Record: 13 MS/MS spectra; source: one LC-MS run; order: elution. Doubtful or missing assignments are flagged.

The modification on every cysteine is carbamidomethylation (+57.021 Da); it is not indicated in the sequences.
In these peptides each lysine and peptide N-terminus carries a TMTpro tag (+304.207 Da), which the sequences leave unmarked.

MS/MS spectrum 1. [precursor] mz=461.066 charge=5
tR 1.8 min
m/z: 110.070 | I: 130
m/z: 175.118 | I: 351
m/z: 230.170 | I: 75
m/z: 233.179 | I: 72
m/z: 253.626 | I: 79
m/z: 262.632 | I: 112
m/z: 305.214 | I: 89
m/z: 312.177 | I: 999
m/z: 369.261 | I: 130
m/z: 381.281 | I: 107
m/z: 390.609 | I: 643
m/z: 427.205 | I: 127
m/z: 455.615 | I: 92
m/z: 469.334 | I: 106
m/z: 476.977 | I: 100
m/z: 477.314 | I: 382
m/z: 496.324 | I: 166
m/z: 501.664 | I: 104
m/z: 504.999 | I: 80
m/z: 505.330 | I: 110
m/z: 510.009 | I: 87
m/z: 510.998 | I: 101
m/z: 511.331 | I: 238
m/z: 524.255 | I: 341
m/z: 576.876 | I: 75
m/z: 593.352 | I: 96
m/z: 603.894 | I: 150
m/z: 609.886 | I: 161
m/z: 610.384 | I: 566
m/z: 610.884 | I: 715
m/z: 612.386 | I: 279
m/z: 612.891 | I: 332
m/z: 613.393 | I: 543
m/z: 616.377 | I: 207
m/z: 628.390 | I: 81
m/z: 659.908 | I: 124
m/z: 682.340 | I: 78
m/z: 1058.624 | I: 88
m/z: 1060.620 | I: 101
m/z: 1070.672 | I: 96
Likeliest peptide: KKPYTMDPDHR as its M+1 isotope
Confidence in the match: 0.99
Molecular formula: C84[13C]21H169N21[15N]6O27S
Measured neutral mass: 2300.294 Da (M+1 peak)
Annotation: [(175.12, "y1 +R"), (312.18, "y2 +H"), (427.21, "y3 +D"), (524.26, "y4 +P"), (262.63, "y4^2"), (369.26, "b1^2 +K"), (390.61, "b2^3 +K"), (477.31, "b4^3 +PY"), (511.00, "b5^3 +T"), (253.63, "y4-18^2"), (110.07, "immonium H"), (305.21, "whole tag"), (511.33, "b5^3 13C")]

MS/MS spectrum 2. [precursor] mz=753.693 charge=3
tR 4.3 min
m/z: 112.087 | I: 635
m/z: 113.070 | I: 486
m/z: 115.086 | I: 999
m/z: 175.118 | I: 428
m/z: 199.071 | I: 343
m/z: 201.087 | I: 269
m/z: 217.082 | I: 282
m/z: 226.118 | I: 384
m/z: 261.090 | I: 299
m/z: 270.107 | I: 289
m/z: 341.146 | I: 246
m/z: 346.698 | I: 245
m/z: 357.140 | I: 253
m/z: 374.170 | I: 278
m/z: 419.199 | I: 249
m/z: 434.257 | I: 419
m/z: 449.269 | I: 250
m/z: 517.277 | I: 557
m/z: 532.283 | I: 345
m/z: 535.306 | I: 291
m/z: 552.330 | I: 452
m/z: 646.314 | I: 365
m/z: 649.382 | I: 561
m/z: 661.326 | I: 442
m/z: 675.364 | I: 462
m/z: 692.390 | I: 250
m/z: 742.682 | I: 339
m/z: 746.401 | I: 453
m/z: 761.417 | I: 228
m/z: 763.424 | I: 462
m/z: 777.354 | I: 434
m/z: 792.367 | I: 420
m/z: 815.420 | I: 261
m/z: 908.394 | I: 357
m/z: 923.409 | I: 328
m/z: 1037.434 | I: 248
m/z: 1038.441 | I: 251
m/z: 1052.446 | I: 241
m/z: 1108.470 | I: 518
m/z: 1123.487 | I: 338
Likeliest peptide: ETR[Deamidated]ASERAEM[Oxidation]MELNDR
Confidence in the match: 0.85
Molecular formula: C83[13C]7H152N26[15N]2O35S2
Measured neutral mass: 2258.057 Da
Annotation: [(175.12, "y1 +R"), (517.28, "y4 +LND"), (646.31, "y5 +E"), (777.35, "y6 +M"), (434.26, "b1 +E"), (535.31, "b2 +T"), (692.39, "b3 +R[Deamidated]"), (346.70, "b3^2"), (763.42, "b4 +A"), (675.36, "b3-17"), (746.40, "b4-17"), (112.09, "immonium R-17")]

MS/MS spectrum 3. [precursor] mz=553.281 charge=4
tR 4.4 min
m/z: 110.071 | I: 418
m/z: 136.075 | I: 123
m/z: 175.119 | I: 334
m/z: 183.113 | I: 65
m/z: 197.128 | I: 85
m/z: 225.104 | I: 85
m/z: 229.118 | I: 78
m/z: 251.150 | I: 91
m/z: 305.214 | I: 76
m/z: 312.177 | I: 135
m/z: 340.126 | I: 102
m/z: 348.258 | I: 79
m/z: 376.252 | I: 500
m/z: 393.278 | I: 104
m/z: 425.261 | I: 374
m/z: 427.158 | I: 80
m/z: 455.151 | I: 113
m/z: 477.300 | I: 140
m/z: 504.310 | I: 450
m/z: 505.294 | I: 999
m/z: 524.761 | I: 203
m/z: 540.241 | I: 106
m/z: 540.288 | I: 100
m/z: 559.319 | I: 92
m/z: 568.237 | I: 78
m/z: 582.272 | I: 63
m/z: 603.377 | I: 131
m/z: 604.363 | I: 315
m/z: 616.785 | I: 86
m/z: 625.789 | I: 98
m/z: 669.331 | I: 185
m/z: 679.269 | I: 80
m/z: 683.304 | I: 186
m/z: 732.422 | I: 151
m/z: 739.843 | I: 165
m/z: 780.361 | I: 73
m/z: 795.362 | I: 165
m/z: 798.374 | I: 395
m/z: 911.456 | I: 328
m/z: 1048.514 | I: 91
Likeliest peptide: AQ[Deamidated]VQLDSDHLEEDIHR
Confidence in the match: 0.50
Not ruled out: AQVQ[Deamidated]LDSDHLEEDIHR - 0.45
Too few site-determining ions to place the modification firmly.
Measured neutral mass: 2209.095 Da
Annotation (top candidate): [(175.12, "y1 +R"), (312.18, "y2 +H"), (425.26, "y3 +I"), (540.29, "y4 +D"), (669.33, "y5 +E"), (798.37, "y6 +E"), (911.46, "y7 +L"), (1048.51, "y8 +H"), (524.76, "y8^2"), (582.27, "y9^2 +D"), (625.79, "y10^2 +S"), (683.30, "y11^2 +D"), (739.84, "y12^2 +L"), (376.25, "b1 +A"), (505.29, "b2 +Q[Deamidated]"), (604.36, "b3 +V"), (732.42, "b4 +Q"), (780.36, "y6-18"), (616.79, "y10-18^2"), (795.36, "y13-17^2"), (348.26, "a1"), (477.30, "a2"), (229.12, "internal Q[Deamidated]V"), (251.15, "internal HL"), (340.13, "internal SDH"), (455.15, "internal DSDH"), (110.07, "immonium H"), (305.21, "whole tag")]

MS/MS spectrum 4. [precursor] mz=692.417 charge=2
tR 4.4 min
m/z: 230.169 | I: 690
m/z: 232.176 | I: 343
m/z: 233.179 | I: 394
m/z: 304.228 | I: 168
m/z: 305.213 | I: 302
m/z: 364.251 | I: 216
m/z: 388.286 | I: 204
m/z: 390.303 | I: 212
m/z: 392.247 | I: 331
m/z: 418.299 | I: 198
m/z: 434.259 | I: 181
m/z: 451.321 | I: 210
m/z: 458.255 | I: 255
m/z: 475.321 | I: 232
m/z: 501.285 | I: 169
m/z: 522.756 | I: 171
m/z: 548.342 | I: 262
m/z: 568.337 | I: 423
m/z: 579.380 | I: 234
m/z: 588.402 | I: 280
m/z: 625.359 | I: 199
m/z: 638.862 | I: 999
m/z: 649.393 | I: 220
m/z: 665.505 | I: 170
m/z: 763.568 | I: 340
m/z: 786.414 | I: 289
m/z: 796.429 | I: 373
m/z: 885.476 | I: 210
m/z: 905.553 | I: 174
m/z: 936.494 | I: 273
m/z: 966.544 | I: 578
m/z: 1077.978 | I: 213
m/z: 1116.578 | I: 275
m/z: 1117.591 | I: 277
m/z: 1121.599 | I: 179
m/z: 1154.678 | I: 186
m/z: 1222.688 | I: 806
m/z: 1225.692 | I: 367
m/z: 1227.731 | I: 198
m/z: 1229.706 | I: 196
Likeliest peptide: LGLGCQK
Confidence in the match: 0.95
Molecular formula: C48[13C]14H108N12[15N]4O16S
Measured neutral mass: 1382.819 Da
Annotation: [(451.32, "y1 +K"), (579.38, "y2 +Q"), (796.43, "y4 +GC"), (966.54, "y6 +GL"), (418.30, "b1 +L"), (475.32, "b2 +G"), (588.40, "b3 +L"), (390.30, "a1"), (305.21, "whole tag")]

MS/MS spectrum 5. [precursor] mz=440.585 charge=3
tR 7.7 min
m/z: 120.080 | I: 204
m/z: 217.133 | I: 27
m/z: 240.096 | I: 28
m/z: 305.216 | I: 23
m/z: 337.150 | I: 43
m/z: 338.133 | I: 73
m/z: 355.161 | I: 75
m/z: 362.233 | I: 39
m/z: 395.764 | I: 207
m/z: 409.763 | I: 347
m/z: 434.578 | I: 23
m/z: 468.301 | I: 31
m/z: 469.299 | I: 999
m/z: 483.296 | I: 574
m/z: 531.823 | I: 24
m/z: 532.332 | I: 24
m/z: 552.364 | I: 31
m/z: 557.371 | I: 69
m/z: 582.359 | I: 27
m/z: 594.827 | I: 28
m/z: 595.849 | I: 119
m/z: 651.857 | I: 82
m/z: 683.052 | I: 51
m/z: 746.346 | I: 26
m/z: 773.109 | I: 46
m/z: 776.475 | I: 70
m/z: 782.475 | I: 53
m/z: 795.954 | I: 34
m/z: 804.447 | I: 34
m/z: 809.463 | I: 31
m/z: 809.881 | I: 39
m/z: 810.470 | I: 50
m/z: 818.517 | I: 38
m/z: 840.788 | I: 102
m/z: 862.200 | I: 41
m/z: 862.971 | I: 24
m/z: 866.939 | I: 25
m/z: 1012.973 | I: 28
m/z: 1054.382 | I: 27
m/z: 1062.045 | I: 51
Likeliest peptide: IRPFFPQQ[Ammonia-loss]
Confidence in the match: 0.80
Not ruled out: IRPFFPQ[Ammonia-loss]Q - 0.05
Too few site-determining ions to place the modification firmly.
Measured neutral mass: 1318.733 Da
Annotation (top candidate): [(355.16, "y3 +PQQ[Ammonia-loss]"), (746.35, "y6 +PFF"), (818.52, "b4"), (409.76, "b4^2"), (483.30, "b5^2 +F"), (531.82, "b6^2 +P"), (595.85, "b7^2 +Q"), (240.10, "y2-18"), (337.15, "y3-18"), (338.13, "y3-17"), (557.37, "b2-17"), (434.58, "precursor-18^3"), (120.08, "immonium F")]

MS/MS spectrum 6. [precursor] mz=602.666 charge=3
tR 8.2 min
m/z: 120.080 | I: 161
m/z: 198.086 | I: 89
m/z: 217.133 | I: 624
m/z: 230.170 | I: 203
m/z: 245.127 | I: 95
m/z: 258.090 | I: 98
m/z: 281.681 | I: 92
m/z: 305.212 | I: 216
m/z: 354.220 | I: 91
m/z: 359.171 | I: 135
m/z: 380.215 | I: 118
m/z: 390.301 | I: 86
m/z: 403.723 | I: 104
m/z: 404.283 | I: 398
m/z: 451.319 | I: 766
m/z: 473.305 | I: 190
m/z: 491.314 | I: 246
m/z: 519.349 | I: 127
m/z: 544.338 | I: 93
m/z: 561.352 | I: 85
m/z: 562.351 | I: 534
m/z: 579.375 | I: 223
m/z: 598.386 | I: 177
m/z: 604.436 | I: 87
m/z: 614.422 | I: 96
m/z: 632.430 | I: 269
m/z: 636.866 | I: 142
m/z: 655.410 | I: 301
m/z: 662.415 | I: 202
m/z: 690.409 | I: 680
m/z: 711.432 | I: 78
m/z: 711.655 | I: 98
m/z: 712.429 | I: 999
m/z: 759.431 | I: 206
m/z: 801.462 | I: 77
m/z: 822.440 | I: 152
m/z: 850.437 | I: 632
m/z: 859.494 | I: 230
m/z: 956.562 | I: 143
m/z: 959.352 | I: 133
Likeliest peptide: VSAQCPFGGFK
Confidence in the match: 0.99
Molecular formula: C70[13C]14H130N16[15N]4O21S
Measured neutral mass: 1804.976 Da
Annotation: [(451.32, "y1 +K"), (598.39, "y2 +F"), (655.41, "y3 +G"), (712.43, "y4 +G"), (859.49, "y5 +F"), (404.28, "b1 +V"), (491.31, "b2 +S"), (562.35, "b3 +A"), (690.41, "b4 +Q"), (850.44, "b5 +C"), (473.31, "b2-18"), (544.34, "b3-18"), (662.42, "a4"), (822.44, "a5"), (217.13, "internal PF-28"), (245.13, "internal PF"), (258.09, "internal CP"), (359.17, "internal PFGG"), (120.08, "immonium F"), (305.21, "whole tag")]

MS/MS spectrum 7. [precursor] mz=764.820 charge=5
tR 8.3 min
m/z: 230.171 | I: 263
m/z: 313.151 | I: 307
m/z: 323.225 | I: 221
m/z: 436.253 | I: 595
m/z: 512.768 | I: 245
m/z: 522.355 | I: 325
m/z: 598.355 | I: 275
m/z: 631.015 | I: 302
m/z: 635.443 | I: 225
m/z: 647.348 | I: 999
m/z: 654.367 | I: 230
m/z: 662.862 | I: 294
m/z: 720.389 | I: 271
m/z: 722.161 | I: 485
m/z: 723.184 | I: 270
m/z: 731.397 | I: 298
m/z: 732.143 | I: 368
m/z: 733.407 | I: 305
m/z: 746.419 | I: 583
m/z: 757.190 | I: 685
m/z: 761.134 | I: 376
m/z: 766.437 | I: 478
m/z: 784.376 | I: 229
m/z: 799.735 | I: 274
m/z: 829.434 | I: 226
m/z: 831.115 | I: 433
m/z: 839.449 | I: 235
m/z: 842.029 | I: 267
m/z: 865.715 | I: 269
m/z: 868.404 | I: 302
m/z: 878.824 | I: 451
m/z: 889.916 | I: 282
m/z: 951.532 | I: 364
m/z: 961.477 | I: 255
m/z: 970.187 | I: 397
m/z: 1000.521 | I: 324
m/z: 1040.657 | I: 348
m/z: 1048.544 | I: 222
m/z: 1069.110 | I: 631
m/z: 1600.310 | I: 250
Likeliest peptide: MPNVPNTQPAIMKPTEEHPAYTQIAK as its M+1 isotope
Confidence in the match: 0.90
Molecular formula: C152[13C]21H279N37[15N]6O48S2
Measured neutral mass: 3819.064 Da (M+1 peak)
Annotation: [(522.36, "y2 +AK"), (635.44, "y3 +I"), (598.36, "y8^2"), (731.40, "y10^2 +EH"), (436.25, "b1 +M"), (647.35, "b3 +PN"), (746.42, "b4 +V"), (313.15, "internal PNT")]

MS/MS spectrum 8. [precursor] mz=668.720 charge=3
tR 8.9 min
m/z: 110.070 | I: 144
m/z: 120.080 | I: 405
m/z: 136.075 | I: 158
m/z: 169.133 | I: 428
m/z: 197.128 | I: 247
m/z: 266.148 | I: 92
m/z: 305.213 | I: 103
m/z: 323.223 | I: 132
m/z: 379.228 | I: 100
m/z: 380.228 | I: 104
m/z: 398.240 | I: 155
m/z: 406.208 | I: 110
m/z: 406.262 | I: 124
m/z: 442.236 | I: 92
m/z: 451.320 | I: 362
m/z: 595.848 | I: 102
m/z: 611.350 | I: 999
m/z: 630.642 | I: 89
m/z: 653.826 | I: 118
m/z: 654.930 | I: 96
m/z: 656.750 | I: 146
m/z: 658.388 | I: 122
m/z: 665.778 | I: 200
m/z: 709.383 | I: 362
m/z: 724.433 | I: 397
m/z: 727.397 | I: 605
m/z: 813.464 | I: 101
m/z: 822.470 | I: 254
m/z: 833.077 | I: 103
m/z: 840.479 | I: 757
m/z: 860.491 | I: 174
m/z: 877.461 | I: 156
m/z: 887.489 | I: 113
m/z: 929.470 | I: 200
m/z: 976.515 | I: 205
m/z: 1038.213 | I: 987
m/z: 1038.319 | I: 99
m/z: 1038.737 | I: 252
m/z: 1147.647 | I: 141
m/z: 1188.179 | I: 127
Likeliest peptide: TFSSIPVSRICK as its M+1 isotope
Confidence in the match: 0.90
Molecular formula: C77[13C]14H153N19[15N]4O24S
Measured neutral mass: 2003.138 Da (M+1 peak)
Annotation: [(451.32, "y1 +K"), (611.35, "y2 +C"), (724.43, "y3 +I"), (406.26, "b1 +T"), (727.40, "b4 +FSS"), (840.48, "b5 +I"), (709.38, "b4-18"), (822.47, "b5-18"), (169.13, "internal PV-28"), (197.13, "internal PV"), (120.08, "immonium F"), (305.21, "whole tag")]

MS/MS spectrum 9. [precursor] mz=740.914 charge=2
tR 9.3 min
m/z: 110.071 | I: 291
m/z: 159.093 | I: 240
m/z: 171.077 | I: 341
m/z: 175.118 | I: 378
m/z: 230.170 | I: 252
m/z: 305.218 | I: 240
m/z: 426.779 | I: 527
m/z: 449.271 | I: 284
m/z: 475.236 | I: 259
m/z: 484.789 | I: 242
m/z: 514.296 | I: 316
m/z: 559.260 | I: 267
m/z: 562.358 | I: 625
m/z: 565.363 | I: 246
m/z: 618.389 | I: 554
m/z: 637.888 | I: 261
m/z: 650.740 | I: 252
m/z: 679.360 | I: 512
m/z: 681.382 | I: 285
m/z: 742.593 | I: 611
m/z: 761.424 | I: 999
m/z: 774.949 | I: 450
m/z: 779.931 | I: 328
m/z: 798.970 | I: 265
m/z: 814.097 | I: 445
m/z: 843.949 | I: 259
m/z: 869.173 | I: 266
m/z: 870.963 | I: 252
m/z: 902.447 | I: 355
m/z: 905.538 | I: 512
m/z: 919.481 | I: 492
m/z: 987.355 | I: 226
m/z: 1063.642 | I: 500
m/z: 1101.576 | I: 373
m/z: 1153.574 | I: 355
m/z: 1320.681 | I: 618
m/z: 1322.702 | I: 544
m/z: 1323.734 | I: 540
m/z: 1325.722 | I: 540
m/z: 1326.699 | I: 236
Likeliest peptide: GSIPVFWSQR
Confidence in the match: 0.65
Measured neutral mass: 1479.813 Da
Annotation: [(175.12, "y1 +R"), (919.48, "y7"), (449.27, "b2 +GS"), (562.36, "b3 +I"), (905.54, "b6 +PVF"), (559.26, "y4-17"), (902.45, "y7-17"), (1101.58, "y9-18"), (159.09, "immonium W"), (305.22, "whole tag")]

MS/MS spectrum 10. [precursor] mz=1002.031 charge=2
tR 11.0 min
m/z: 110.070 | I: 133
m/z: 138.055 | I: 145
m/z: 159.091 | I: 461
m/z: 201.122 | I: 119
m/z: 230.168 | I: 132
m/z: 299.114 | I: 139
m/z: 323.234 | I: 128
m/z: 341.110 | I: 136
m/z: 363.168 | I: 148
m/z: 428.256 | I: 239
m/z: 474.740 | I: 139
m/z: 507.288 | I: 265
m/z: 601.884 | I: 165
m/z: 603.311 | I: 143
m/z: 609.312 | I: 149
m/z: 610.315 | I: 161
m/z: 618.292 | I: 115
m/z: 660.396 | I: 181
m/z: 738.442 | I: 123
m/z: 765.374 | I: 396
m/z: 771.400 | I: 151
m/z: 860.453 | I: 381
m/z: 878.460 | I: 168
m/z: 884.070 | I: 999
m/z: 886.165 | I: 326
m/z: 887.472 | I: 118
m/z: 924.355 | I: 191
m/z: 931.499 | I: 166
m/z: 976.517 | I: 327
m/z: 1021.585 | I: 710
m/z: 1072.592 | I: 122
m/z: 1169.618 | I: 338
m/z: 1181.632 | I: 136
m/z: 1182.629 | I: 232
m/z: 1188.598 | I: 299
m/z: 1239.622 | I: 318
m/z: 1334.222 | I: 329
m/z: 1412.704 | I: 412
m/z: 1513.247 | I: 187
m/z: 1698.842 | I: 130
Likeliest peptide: SMSWWPVSSAEK
Confidence in the match: 0.40
Measured neutral mass: 2002.047 Da
Annotation: [(738.44, "y4"), (1021.59, "y7 +PVS"), (610.32, "b3 +SMS"), (159.09, "immonium W")]

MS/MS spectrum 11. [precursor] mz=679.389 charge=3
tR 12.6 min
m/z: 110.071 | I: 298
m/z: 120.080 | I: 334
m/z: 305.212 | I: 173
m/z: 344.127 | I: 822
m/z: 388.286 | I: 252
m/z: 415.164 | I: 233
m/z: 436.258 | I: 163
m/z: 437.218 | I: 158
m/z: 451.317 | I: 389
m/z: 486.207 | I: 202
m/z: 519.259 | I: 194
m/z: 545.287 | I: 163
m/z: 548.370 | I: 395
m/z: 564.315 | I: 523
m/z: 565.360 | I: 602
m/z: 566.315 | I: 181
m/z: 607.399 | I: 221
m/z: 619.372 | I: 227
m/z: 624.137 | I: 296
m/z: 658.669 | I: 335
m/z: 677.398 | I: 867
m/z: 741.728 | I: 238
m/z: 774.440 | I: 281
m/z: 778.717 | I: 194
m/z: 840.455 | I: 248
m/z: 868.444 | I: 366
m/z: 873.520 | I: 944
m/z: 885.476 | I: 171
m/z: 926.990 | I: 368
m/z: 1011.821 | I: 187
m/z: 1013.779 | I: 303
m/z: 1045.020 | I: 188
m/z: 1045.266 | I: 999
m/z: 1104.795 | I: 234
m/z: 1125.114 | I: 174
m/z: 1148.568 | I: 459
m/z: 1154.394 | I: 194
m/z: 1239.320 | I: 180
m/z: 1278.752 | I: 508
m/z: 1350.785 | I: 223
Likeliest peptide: MQLPVPMDAALNK
Confidence in the match: 0.99
Molecular formula: C78[13C]14H156N18[15N]4O24S2
Measured neutral mass: 2035.145 Da
Annotation: [(451.32, "y1 +K"), (565.36, "y2 +N"), (436.26, "b1 +M"), (564.32, "b2 +Q"), (677.40, "b3 +L"), (774.44, "b4 +P"), (873.52, "b5 +V"), (344.13, "internal PMD"), (415.16, "internal PMDA")]

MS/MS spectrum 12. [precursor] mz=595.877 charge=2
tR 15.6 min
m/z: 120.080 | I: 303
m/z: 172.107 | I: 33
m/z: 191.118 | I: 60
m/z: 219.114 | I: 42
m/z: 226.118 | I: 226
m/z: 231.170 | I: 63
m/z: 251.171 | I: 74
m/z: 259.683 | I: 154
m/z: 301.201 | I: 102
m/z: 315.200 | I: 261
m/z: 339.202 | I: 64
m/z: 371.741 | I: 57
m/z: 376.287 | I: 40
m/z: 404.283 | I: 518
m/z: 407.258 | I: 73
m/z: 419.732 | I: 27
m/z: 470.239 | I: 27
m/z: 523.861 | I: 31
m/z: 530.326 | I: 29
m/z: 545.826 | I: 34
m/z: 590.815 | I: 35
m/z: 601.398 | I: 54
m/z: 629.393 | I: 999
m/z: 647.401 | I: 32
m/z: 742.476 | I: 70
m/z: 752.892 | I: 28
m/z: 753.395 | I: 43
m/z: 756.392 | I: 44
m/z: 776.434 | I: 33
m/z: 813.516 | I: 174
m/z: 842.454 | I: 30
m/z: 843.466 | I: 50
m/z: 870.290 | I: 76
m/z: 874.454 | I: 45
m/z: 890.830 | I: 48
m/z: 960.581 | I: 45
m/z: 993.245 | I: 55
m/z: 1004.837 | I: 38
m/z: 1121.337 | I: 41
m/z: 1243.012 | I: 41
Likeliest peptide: VPQIAFVI
Confidence in the match: 0.98
Molecular formula: C52[13C]7H96N10[15N]2O13
Measured neutral mass: 1189.739 Da
Annotation: [(231.17, "y2 +VI"), (404.28, "b1 +V"), (629.39, "b3 +PQ"), (742.48, "b4 +I"), (813.52, "b5 +A"), (960.58, "b6 +F"), (376.29, "a1"), (601.40, "a3"), (191.12, "internal AF-28"), (219.11, "internal AF"), (226.12, "internal PQ"), (339.20, "internal PQI"), (120.08, "immonium F")]

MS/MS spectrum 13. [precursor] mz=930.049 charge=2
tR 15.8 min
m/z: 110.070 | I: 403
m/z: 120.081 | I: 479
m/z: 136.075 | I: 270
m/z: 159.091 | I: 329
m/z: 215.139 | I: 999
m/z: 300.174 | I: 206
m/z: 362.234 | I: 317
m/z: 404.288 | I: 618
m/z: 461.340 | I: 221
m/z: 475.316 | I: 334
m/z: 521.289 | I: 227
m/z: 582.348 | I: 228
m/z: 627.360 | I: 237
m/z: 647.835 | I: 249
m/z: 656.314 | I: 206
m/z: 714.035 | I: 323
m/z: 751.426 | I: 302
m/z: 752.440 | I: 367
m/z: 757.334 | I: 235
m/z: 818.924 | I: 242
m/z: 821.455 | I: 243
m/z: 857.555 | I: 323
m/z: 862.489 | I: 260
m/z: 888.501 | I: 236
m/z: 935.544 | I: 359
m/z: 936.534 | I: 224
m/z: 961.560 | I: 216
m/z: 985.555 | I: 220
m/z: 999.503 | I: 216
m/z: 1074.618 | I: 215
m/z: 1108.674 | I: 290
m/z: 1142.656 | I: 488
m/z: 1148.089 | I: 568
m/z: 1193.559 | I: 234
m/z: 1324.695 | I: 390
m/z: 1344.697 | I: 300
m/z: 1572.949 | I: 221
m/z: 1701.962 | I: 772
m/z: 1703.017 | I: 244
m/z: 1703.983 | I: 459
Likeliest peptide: GIFEALRPLETLPV
Confidence in the match: 0.40
Measured neutral mass: 1858.083 Da
Annotation: [(215.14, "y2 +PV"), (1108.67, "y10"), (362.23, "b1 +G"), (475.32, "b2 +I"), (751.43, "b4 +FE"), (935.54, "b6 +AL"), (1074.62, "b7-17"), (862.49, "b13-18^2"), (120.08, "immonium F")]

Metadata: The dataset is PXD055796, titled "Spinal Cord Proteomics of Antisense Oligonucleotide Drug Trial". The sample was prepared from Homo sapiens. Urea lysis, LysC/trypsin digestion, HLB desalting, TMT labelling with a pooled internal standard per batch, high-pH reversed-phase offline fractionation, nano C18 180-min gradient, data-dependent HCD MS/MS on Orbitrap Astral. Recorded for this sample: run type: fraction series; material: spinal cord tissue; extract: high-pH reversed-phase peptide fraction; fraction: 23. Enzymatic digestion was performed using trypsin. Which instrument and fragmentation? Orbitrap Astral and HCD.